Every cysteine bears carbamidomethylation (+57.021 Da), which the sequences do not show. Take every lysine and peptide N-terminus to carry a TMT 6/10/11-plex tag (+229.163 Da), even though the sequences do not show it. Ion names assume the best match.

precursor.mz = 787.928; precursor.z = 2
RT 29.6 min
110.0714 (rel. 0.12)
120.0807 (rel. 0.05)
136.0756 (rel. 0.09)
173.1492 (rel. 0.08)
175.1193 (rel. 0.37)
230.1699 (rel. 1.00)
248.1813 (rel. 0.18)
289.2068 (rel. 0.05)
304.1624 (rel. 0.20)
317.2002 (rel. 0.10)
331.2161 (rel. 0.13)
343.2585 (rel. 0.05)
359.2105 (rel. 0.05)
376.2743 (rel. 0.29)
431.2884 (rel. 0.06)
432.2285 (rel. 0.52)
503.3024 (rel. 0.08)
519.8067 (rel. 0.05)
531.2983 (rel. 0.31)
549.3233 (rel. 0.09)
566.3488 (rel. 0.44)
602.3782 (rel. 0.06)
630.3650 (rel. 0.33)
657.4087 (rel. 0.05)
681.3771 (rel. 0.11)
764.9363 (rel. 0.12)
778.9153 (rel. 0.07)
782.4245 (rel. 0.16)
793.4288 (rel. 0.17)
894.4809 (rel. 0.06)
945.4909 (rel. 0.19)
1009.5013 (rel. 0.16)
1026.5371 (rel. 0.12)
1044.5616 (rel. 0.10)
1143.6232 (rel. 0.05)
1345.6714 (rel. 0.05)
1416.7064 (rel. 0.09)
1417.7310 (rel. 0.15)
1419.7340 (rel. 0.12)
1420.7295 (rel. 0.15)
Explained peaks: 376.2743 [y1], 566.3488 [y2], 681.3771 [y3], 782.4245 [y4], 945.4909 [y5], 1044.5616 [y6], 1143.6232 [y7], 317.2002 [b1], 432.2285 [b2], 531.2983 [b3], 630.3650 [b4], 793.4288 [b5], 894.4809 [b6], 1009.5013 [b7], 549.3233 [y2-NH3], 1026.5371 [y6-H2O], 289.2068 [a1], 503.3024 [a3], 778.9153 [precursor-H2O++], 136.0756 [imm Y], 230.1699 [tag ion]
Best candidate: SDVVYTDW[Trp->Kynurenin]K (90%)
Modified residues: oxidation to kynurenine on W8
Molecular formula: C66[13C]8H113N13[15N]2O22
Explained intensity: 68%
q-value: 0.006
Protein: Alpha-1-acid glycoprotein 1 (ORM1, P02763)
Residues: 171-179
Observed mass: 1573.841 Da
Order not fixed by the main ion series: none

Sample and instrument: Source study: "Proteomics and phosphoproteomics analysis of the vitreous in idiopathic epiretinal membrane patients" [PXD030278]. In terms of species, the sample is from Homo sapiens. Recorded for this sample: material: vitreous humor. Protease for the digest: trypsin. Mass spectrometer Orbitrap Exploris 480, fragmentation HCD.